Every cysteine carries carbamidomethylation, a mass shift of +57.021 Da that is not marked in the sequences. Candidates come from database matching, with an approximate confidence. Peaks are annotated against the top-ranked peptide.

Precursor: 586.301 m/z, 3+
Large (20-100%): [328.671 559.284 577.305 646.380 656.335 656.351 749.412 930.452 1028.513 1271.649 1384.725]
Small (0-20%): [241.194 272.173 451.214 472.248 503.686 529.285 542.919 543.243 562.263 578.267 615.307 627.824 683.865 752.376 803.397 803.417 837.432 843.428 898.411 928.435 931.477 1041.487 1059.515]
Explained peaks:
mz,ion
272.17,y2 +PR
472.25,y4 +AE
559.28,y5 +S
656.34,y6 +P
328.67,y6 2+
803.40,y7 +F
931.48,y9 +GA
1028.51,y10 +P
1271.65,y12 +DK
1384.73,y13 +L
749.41,y14 2+ +L
683.87,y13-H2O 2+
First choice: DGSLLDKPGAFPSAEPR
Match confidence: very high
Theoretical neutral mass: 1755.8792 Da; Explained intensity: 51%; Bond coverage: 10 of 16; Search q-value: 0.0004; Measured neutral mass: 1755.881 Da

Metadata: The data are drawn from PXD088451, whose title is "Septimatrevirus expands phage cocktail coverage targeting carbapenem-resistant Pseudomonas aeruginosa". The peptides come from proteins digested with trypsin. The experiment used timsTOF HT as its mass spectrometer.